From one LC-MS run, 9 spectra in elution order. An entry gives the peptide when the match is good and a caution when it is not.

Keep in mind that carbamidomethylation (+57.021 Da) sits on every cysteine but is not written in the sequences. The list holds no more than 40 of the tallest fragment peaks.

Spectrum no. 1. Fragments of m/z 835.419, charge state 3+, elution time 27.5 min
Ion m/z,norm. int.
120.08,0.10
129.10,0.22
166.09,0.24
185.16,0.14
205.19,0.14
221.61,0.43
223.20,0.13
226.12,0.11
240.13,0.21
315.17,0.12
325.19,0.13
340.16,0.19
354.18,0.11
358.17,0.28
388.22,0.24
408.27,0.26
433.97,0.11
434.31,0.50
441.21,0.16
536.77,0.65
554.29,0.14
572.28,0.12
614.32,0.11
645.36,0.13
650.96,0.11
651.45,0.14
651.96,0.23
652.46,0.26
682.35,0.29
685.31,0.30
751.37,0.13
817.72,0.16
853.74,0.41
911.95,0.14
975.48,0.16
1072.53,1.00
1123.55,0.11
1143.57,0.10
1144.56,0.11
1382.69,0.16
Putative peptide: (carb)-DKAPVQPQQSPAAAPGGTDEKPSGK (90%)
Protein match: 26S proteasome non-ATPase regulatory subunit 2 (PSMD2, Q13200)
Order not fixed by the main ion series: D1-A3, P4-V5, P7-S10, P11-A13, G16-D19, E20-K21, P22-K25
Assigned peaks:
388.22	y4
645.36	y6
975.48	y10
1072.53	y11
536.77	y11(2+)
1143.57	y12
572.28	y12(2+)
1382.69	y15
911.95	y19(2+)
358.17	b3
554.29	b5
682.35	b6
129.10	y1-18
340.16	b3-18
226.12	internal-QP
240.13	internal-PAA
325.19	internal-PVQ
354.18	internal-QPQ
441.21	internal-PQQS
1144.56	y12 isotope

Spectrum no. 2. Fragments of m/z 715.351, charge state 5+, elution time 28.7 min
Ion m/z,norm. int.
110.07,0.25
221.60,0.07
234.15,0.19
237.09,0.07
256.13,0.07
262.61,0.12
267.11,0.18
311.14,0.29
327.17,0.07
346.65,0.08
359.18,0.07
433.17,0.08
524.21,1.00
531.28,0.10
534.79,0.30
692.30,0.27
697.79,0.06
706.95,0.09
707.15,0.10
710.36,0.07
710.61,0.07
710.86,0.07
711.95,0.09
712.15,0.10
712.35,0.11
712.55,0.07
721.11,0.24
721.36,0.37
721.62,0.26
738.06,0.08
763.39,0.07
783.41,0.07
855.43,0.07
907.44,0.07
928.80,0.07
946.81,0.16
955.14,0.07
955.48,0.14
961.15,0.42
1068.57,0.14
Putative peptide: HEEQPAPGYDTHGRLRPEAQ(deam)PHPSAGPKPAESK (85%) or HEEQPAPGYDTHGRLRPEAQPHPSAGPKPAESK isolated at M+1 (5%)
Protein match: Tight junction protein 1 (TJP1, Q07157)
Order not fixed by the main ion series: H1-E2, E3-Q4, G8-Y9, D10-T11, H12-H22, P23-K28, P29-E31, S32-K33
Assigned peaks for the first candidate:
234.15	y2
531.28	y5
1068.57	y11
534.79	y11(2+)
783.41	y22(3+)
855.43	y24(3+)
928.80	y26(3+)
961.15	y27(3+)
267.11	b2
524.21	b4
262.61	b4(2+)
311.14	b5(2+)
692.30	b6
346.65	b6(2+)
711.95	parent-17(5+)
256.13	internal-PSA
433.17	internal-PGYD
110.07	immonium H
712.15	parent-17(5+) isotope
712.35	parent-17(5+) 2nd isotope
712.55	parent-17(5+) 3rd isotope

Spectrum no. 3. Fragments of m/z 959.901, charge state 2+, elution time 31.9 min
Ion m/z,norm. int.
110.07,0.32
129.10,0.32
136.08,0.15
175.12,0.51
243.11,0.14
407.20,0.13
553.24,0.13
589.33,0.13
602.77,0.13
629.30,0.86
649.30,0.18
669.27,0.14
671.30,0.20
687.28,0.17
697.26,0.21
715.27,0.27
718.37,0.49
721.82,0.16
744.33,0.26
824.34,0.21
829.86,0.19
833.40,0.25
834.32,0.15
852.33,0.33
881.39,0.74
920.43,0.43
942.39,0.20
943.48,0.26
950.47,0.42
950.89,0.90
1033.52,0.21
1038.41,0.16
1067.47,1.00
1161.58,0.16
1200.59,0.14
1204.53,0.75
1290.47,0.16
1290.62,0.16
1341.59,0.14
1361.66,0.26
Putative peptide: EMSETHHWHDYQYR (99%)
Protein match: Protein SERAC1 (SERAC1, Q96JX3)
Order not fixed by the main ion series: E1-M2, S3-E4, Y11-Y13
Assigned peaks:
175.12	y1
629.30	y4
744.33	y5
881.39	y6
1067.47	y7
1204.53	y8
602.77	y8(2+)
1341.59	y9
671.30	y9(2+)
721.82	y10(2+)
829.86	y12(2+)
715.27	b6
852.33	b7
1038.41	b8
697.26	b6-18
834.32	b7-18
687.28	a6
824.34	a7
950.89	parent-18(2+)
110.07	immonium H
136.08	immonium Y

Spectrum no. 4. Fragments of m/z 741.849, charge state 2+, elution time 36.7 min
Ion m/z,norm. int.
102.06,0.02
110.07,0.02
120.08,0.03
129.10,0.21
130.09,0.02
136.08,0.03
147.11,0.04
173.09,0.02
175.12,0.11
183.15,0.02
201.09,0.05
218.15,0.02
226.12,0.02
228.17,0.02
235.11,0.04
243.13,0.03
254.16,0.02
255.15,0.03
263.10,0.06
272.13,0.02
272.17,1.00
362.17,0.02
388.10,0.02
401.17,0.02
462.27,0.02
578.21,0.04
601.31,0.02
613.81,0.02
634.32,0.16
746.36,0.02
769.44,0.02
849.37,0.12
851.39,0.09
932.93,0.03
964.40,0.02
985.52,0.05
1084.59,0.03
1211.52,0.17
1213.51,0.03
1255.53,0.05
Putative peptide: KVGSFDPYSDDPR (90%)
Protein match: LLGL scribble cell polarity complex component 2 (LLGL2, Q6P1M3)
Order not fixed by the main ion series: K1-V2, G3-F5, P7-D11
Assigned peaks:
175.12	y1
272.17	y2
849.37	y7
964.40	y8
1255.53	y11
228.17	b2
634.32	b6
1211.52	b11
254.16	y2-18
255.15	y2-17
235.11	internal-SF
263.10	internal-FD
578.21	internal-PYSDD
120.08	immonium F
136.08	immonium Y

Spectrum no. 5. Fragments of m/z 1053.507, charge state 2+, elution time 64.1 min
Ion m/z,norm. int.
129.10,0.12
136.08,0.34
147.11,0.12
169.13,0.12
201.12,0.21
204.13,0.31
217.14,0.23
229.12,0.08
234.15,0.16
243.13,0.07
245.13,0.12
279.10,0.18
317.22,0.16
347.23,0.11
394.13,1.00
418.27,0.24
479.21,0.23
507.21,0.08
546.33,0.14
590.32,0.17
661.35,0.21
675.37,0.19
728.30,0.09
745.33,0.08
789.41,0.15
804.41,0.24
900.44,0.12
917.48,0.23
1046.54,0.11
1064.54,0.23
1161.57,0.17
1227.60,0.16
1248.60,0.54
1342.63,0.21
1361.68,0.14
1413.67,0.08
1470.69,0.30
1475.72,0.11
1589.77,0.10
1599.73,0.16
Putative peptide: IMGSQNNLSDEIEEQTLGK (99%)
Protein match: V-type proton ATPase subunit G 3 (ATP6V1G3, Q96LB4)
Order not fixed by the main ion series: I1-M2, G3-Q5, E11-I12
Assigned peaks:
147.11	y1
204.13	y2
317.22	y3
418.27	y4
546.33	y5
675.37	y6
804.41	y7
1046.54	y9
1161.57	y10
1248.60	y11
1361.68	y12
1475.72	y13
1589.77	y14
245.13	b2
745.33	b7
129.10	y1-18
728.30	b7-17
217.14	a2
201.12	internal-LS
243.13	internal-EI

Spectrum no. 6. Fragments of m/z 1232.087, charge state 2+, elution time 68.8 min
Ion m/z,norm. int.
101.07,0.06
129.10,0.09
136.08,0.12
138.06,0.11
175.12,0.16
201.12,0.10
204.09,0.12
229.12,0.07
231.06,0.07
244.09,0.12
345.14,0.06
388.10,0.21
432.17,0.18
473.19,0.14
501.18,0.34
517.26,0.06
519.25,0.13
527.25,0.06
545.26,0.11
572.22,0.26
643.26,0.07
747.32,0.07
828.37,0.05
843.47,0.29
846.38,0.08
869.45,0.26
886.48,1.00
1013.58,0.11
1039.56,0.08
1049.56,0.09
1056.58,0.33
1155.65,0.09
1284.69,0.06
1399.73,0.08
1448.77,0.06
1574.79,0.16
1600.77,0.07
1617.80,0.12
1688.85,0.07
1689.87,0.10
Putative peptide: STQDLSDVSMDEVGIPLRN(deam)TER (55%) or STQDLSDVSMDEVGIPLR(cit)NTER (30%)
Protein match: Sorbin and SH3 domain-containing protein 1 (SORBS1, Q9BX66)
Assigned peaks for the first candidate:
175.12	y1
886.48	y7
1056.58	y9
1155.65	y10
1284.69	y11
1399.73	y12
1617.80	y14
432.17	b4
545.26	b5
747.32	b7
846.38	b8
869.45	y7-17
1039.56	y9-17
1600.77	y14-17
527.25	b5-18
828.37	b8-18
517.26	a5
201.12	internal-LS
229.12	internal-DL
244.09	internal-QD
345.14	internal-TQD
101.07	immonium Q

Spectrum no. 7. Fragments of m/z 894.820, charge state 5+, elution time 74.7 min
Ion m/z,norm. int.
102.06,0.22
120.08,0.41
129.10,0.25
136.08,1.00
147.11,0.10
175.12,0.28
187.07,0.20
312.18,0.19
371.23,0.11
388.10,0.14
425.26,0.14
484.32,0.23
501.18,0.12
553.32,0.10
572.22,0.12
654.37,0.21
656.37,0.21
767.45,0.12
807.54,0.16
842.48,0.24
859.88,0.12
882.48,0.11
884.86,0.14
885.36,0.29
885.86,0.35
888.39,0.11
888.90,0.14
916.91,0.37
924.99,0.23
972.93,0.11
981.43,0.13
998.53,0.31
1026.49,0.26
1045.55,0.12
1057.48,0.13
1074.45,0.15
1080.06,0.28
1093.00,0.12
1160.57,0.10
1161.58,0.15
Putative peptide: IKEPLLLPEDDTRDNVFYYGEEGGGEEDQDYDITQLHR isolated at M+1 (90%)
Protein match: Cadherin-3 (CDH3, P22223)
Order not fixed by the main ion series: I1-E3, P4-L7, P8-V16, G20-E21, G25-Q29
Assigned peaks:
175.12	y1
312.18	y2
425.26	y3
553.32	y4
654.37	y5
767.45	y6
882.48	y7
1045.55	y8
1160.57	y9
859.88	y14(2+)
888.39	y15(2+)
916.91	y16(2+)
981.43	y17(2+)
1074.45	y19(2+)
371.23	b3
807.54	b7
924.99	b16(2+)
998.53	b17(2+)
1080.06	b18(2+)
1161.58	b19(2+)
972.93	y17-17(2+)
187.07	internal-GE
102.06	immonium E
120.08	immonium F
136.08	immonium Y
888.90	y15(2+) isotope

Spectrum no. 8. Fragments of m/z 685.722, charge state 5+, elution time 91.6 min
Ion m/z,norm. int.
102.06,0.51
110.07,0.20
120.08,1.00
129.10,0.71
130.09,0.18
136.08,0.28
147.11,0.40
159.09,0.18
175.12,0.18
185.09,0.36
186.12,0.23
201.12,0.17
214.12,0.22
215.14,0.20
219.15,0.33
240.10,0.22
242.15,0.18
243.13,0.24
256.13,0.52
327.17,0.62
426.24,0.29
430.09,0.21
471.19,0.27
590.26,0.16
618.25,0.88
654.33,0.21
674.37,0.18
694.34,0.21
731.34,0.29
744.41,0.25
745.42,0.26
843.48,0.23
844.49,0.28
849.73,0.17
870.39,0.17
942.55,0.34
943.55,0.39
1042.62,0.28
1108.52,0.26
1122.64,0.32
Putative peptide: HMMAFIEQEANEKAEEIDAKAEEEFNIEK isolated at M+1 (60%) or something unlisted (40%)
Assigned peaks:
147.11	y1
1108.52	y9
654.33	y11(2+)
471.19	b4
618.25	b5
731.34	b6
129.10	y1-18
130.09	y1-17
590.26	a5
102.06	immonium E
110.07	immonium H
120.08	immonium F

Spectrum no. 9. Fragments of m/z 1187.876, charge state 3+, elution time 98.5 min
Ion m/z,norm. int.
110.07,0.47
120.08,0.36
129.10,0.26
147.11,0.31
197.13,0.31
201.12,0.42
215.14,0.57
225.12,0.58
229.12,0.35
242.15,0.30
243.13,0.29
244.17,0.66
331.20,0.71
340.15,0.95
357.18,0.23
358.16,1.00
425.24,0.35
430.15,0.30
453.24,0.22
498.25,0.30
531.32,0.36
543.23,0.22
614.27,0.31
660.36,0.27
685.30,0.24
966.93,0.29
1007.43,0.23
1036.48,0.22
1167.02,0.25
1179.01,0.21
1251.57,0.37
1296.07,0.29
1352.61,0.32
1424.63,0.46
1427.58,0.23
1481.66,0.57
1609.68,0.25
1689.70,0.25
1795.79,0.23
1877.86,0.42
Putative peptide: ELDLQNGSLEEDSVVHSVENDSQNMMESLSPK isolated at M+1 (90%)
Protein match: Pleckstrin homology-like domain family B member 2 (PHLDB2, Q86SQ0)
Order not fixed by the main ion series: E1-L2, L4-Q5, G7-S8, D12-V15, S17-V18, E19-D21, S22-Q23, N24-M26, S28-L29
Assigned peaks:
147.11	y1
244.17	y2
331.20	y3
531.32	y5
660.36	y6
1036.48	y9
1251.57	y11
1609.68	y14
1795.79	y16
966.93	y17(2+)
1167.02	y21(2+)
1296.07	y23(2+)
1352.61	y24(2+)
1424.63	y26(2+)
1481.66	y27(2+)
243.13	b2
358.16	b3
129.10	y1-18
225.12	b2-18
340.15	b3-18
453.24	b4-18
215.14	a2
201.12	internal-SL
229.12	internal-LD
242.15	internal-LQ
357.18	internal-DLQ
110.07	immonium H

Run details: The sample was sourced from Homo sapiens. Conditions of this sample: material: kidney tissue; method: LC-MS/MS, Q Exactive HF. Digest: trypsin. Frag. method: HCD.